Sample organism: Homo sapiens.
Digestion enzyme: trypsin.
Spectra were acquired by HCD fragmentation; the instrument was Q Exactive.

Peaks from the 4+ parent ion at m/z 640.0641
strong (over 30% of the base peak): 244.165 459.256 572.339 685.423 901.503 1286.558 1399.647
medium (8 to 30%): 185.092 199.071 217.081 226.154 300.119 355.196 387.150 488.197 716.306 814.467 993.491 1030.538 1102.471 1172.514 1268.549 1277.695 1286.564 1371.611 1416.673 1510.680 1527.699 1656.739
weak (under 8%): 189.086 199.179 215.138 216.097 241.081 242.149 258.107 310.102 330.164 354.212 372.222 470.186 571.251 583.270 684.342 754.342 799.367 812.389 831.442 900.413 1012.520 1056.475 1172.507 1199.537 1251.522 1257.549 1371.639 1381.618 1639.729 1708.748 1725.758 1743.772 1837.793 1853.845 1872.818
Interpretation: SPSDTLDGRNENLQESEILSQPK (99%)
PTMs: none
Elemental formula: C105H173N31O43
Calculated mass: 2556.2304 Da
Error: -1.2 ppm
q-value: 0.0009
Neutral mass: 2556.227 Da
Order taken from the database: S1-P2, S3-D4, L6-D7, G8-E11, P22-K23
Peak assignments: 185.09 b2; 189.09 internal DT-CO; 199.07 internal DT-H2O; 215.14 internal TL; 216.10 internal SQ; 217.08 internal DT; 226.15 y2-H2O; 242.15 internal LQ; 244.17 y2; 258.11 internal QE; 300.12 internal PSD; 330.16 internal DTL; 354.21 y3-H2O; 355.20 y3-NH3; 372.22 y3; 387.15 b4; 459.26 y4; 470.19 b5-H2O; 488.20 b5; 572.34 y5; 583.27 b6-H2O; 685.42 y6; 716.31 b7; 814.47 y7; 901.50 y8; 1012.52 y9-H2O; 1030.54 y9; 1172.51 b11; 1268.55 b12-H2O; 1286.56 b12; 1371.64 a13; 1399.65 b13; 1510.68 b14-NH3; 1527.70 b14; 1639.73 b15-NH3; 1656.74 b15; 1725.76 b16-H2O; 1743.77 b16; 1872.82 b17